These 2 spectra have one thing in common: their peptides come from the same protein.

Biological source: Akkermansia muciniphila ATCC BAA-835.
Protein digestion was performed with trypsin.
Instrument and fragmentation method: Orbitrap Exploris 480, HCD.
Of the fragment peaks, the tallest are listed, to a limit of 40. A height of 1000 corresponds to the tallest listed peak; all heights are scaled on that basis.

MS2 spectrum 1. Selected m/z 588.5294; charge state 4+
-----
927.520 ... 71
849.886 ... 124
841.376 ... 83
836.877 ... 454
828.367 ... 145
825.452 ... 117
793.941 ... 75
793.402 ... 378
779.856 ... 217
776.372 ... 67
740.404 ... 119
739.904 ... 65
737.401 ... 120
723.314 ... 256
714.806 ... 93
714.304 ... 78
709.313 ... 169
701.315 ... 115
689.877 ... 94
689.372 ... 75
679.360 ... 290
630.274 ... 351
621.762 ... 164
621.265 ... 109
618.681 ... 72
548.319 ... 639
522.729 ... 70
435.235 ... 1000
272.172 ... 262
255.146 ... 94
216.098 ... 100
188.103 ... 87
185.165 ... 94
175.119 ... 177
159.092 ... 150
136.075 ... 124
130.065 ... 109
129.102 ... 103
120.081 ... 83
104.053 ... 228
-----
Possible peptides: {"NTESNGRFHTDWLNMIYPR": "confident"}
Fragment matches:
imm. M: 104.053
imm. F: 120.081
imm. Y: 136.075
imm. W: 159.092
y1: 175.119
a2: 188.103
b2: 216.098
y2-NH3: 255.146
y2: 272.172
y3: 435.235
y4: 548.319
b11-H2O²⁺: 621.265
b11-NH3²⁺: 621.762
b11²⁺: 630.274
y5: 679.360
b12-H2O²⁺: 714.304
b12-NH3²⁺: 714.806
b12²⁺: 723.314
y6-NH3: 776.372
b13²⁺: 779.856
y6: 793.402
b14-NH3²⁺: 828.367
b14²⁺: 836.877

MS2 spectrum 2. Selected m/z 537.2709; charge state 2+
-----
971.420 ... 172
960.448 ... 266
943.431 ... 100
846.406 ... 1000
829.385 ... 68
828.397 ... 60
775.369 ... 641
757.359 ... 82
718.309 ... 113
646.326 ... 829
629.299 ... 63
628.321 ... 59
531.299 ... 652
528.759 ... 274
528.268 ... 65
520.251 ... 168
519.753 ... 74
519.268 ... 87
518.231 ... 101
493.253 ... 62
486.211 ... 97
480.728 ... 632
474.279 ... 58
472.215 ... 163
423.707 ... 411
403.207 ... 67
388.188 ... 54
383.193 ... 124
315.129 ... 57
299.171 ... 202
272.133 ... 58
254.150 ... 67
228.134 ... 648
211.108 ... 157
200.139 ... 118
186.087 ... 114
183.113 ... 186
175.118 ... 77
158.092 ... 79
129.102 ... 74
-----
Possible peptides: {"LNAEDGGNRK": "confident"}
Fragment matches:
y1-H2O: 129.102
internal NA-CO: 158.092
internal NA: 186.087
a2: 200.139
b2-NH3: 211.108
b2: 228.134
b3: 299.171
internal NAE: 315.129
y7²⁺: 388.188
y8²⁺: 423.707
y9-NH3²⁺: 472.215
y4: 474.279
y9²⁺: 480.728
prec-H2O²⁺: 528.268
prec-NH3²⁺: 528.759
y5: 531.299
y6-H2O: 628.321
y6-NH3: 629.299
y6: 646.326
y7-H2O: 757.359
y7: 775.369
y8-H2O: 828.397
y8-NH3: 829.385
y8: 846.406
y9: 960.448

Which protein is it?
site-specific DNA-methyltransferase (adenine-specific) (Amuc_1521, B2ULF5).

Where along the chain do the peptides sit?
NTESNGRFHTDWLNMIYPR (170-188), LNAEDGGNRK (438-447).

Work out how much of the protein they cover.
5% coverage, from 29 of 632 residues.